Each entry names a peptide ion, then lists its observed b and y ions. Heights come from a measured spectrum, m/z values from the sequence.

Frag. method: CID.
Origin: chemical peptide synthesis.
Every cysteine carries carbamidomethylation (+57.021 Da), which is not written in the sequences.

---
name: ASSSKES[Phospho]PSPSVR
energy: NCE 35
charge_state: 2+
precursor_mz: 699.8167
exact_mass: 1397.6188
ms2:
  274.187: 2  # y2
  295.643: 1  # b6++
  333.140: 3  # b4
  361.219: 3  # y3
  427.668: 1  # b8++
  458.272: 100  # y4
  461.235: 8  # b5
  519.711: 3  # b10++
  533.750: 1  # y9++
  563.227: 5  # b11++
  577.266: 5  # y10++
  590.278: 17  # b6
  620.782: 16  # y11++
  642.357: 44  # y6
  664.298: 6  # y12++
  809.355: 14  # y7
  938.398: 9  # y8
  941.361: 7  # b9
  1066.493: 2  # y9
  1125.446: 1  # b11
  1224.514: 9  # b12

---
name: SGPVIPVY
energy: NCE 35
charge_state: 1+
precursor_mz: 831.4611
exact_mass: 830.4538
ms2:
  242.114: 1  # b3
  341.182: 14  # b4
  378.202: 63  # y3
  454.266: 100  # b5
  491.286: 8  # y4
  551.319: 3  # b6
  650.387: 31  # b7
  687.408: 7  # y6

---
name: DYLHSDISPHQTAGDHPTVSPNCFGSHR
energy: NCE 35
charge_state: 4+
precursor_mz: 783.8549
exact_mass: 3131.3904
ms2:
  279.098: 7  # b2
  302.154: 2  # y5++
  312.178: 2  # y2
  387.514: 2  # y10+++
  392.182: 5  # b3
  399.210: 6  # y3
  422.695: 1  # b7++
  431.867: 2  # b11+++
  453.547: 5  # y12+++
  456.231: 13  # y4
  465.549: 4  # b12+++
  466.211: 1  # b8++
  487.717: 27  # y8++
  499.233: 5  # y13+++
  508.236: 6  # b14+++
  514.738: 1  # b9++
  529.241: 15  # b4
  531.233: 17  # y9++
  537.576: 1  # y14+++
  546.578: 1  # b15+++
  556.583: 4  # y15+++
  580.767: 4  # y10++
  583.267: 13  # b10++
  592.264: 10  # b16+++
  603.300: 13  # y5
  613.945: 4  # y17+++
  616.273: 16  # b5
  624.615: 4  # b17+++
  631.291: 5  # y11++
  647.297: 26  # b11++
  656.631: 6  # y18+++
  658.298: 21  # b18+++
  679.817: 60  # y12++
  691.320: 9  # b19+++
  697.820: 10  # b12++
  702.317: 27  # y19+++
  720.331: 29  # b20+++
  731.299: 48  # b6
  733.339: 10  # b13++
  734.668: 65  # y20+++
  748.347: 30  # y13++
  752.682: 13  # b21+++
  761.850: 9  # b14++
  763.330: 34  # y6
  790.696: 5  # b22+++
  801.373: 48  # y22+++
  805.860: 6  # y14++
  819.363: 28  # b15++
  834.371: 27  # y15++
  839.716: 13  # y23+++
  844.384: 18  # b7
  868.726: 98  # y24+++
  869.889: 33  # y16++
  877.373: 6  # y7
  887.893: 57  # b16++
  912.070: 12  # b25+++
  914.413: 100  # y25+++
  920.413: 41  # y17++
  931.416: 16  # b8
  936.419: 2  # b17++
  941.081: 2  # b26+++
  952.107: 23  # y26+++
  974.426: 45  # y8
  984.443: 15  # y18++
  986.943: 7  # b18++
  1028.468: 10  # b9
  1036.477: 10  # b19++
  1052.972: 9  # y19++
  1061.458: 50  # y9
  1079.993: 10  # b20++
  1101.498: 9  # y20++
  1128.519: 1  # b21++
  1145.014: 4  # y21++
  1160.527: 15  # y10
  1165.527: 7  # b10
  1185.541: 2  # b22++
  1201.556: 2  # y22++
  1259.070: 1  # y23++
  1261.574: 6  # y11
  1265.556: 2  # b23++
  1293.586: 1  # b11
  1358.627: 4  # y12
  1465.671: 1  # b13
  1637.719: 2  # b15

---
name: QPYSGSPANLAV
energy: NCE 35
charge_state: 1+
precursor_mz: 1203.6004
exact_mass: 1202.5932
ms2:
  584.340: 100  # y6
  620.267: 12  # b6
  671.372: 12  # y7
  728.394: 8  # y8
  788.357: 8  # b8
  815.426: 25  # y9
  902.400: 8  # b9
  978.489: 33  # y10
  1015.484: 33  # b10
  1075.542: 8  # y11
  1086.521: 58  # b11

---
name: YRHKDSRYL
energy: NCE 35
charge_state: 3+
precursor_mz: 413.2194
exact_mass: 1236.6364
ms2:
  132.102: 4  # y1
  229.119: 8  # b3++
  293.166: 100  # b4++
  295.165: 6  # y2
  320.172: 37  # b2
  327.166: 6  # y5++
  350.680: 42  # b5++
  391.214: 48  # y6++
  451.266: 4  # y3
  457.231: 28  # b3
  459.743: 7  # y7++
  472.246: 6  # b7++
  538.298: 85  # y4
  553.778: 8  # b8++
  585.326: 6  # b4
  653.325: 66  # y5
  700.353: 1  # b5
  781.420: 3  # y6

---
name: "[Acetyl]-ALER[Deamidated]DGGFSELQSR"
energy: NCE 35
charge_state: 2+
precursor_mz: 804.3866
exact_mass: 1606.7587
ms2:
  227.139: 2  # b2
  262.151: 28  # y2
  356.182: 26  # b3
  371.672: 6  # b7++
  390.210: 40  # y3
  445.206: 2  # b8++
  488.722: 2  # b9++
  490.743: 2  # y9++
  503.294: 85  # y4
  513.267: 13  # b4
  548.257: 5  # y10++
  609.786: 2  # b11++
  626.799: 12  # y11++
  628.294: 13  # b5
  632.336: 42  # y5
  673.815: 16  # b12++
  685.315: 14  # b6
  691.321: 29  # y12++
  717.331: 8  # b13++
  719.368: 100  # y6
  742.337: 33  # b7
  747.863: 37  # y13++
  866.437: 18  # y7
  889.405: 84  # b8
  923.458: 24  # y8
  976.437: 17  # b9
  980.480: 35  # y9
  1095.506: 65  # y10
  1105.480: 20  # b10
  1218.564: 31  # b11
  1252.592: 19  # y11
  1346.622: 31  # b12
  1381.634: 4  # y12
  1433.654: 15  # b13

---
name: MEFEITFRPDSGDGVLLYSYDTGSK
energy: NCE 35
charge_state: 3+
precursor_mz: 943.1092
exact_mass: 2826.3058
ms2:
  392.214: 5  # y4
  408.159: 2  # b3
  507.241: 6  # y5
  527.755: 3  # b8++
  537.201: 4  # b4
  573.787: 5  # y10++
  650.285: 6  # b5
  651.832: 2  # y12++
  670.304: 23  # y6
  705.822: 1  # b12++
  737.857: 1  # y14++
  751.333: 4  # b6
  757.336: 51  # y7
  763.335: 5  # b13++
  791.846: 12  # b14++
  841.380: 80  # b15++
  887.413: 35  # y17++
  897.922: 40  # b16++
  898.401: 68  # b7
  920.400: 100  # y8
  954.464: 37  # b17++
  965.463: 17  # y18++
  1033.484: 54  # y9
  1035.996: 26  # b18++
  1038.997: 21  # y19++
  1054.503: 29  # b8
  1079.512: 26  # b19++
  1089.521: 45  # y20++
  1146.063: 3  # y21++
  1146.568: 82  # y10
  1151.555: 2  # b9
  1161.043: 7  # b20++
  1210.584: 13  # y22++
  1218.557: 10  # b21++
  1245.636: 2  # y11
  1266.582: 3  # b10
  1269.081: 4  # b22++
  1284.119: 31  # y23++
  1297.591: 4  # b23++
  1302.658: 4  # y12
  1341.107: 7  # b24++
  1348.640: 3  # y24++
  1353.614: 1  # b11
  1525.663: 1  # b13
  1561.738: 1  # y15
  1582.684: 1  # b14
  1681.753: 6  # b15
  1773.818: 2  # y17
  1794.837: 1  # b16

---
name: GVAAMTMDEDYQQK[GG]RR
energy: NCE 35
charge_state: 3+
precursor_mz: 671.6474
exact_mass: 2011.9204
ms2:
  228.134: 6  # b3
  299.171: 9  # b4
  331.220: 2  # y2
  415.241: 2  # y5++
  430.212: 8  # b5
  496.773: 7  # y6++
  531.260: 5  # b6
  554.286: 3  # y7++
  573.358: 4  # y3
  618.808: 5  # y8++
  662.300: 13  # b7
  676.321: 3  # y9++
  701.417: 1  # y4
  741.841: 22  # y10++
  777.327: 2  # b8
  792.365: 52  # y11++
  857.885: 100  # y12++
  893.404: 25  # y13++
  906.370: 1  # b9
  919.912: 4  # b15++
  928.923: 48  # y14++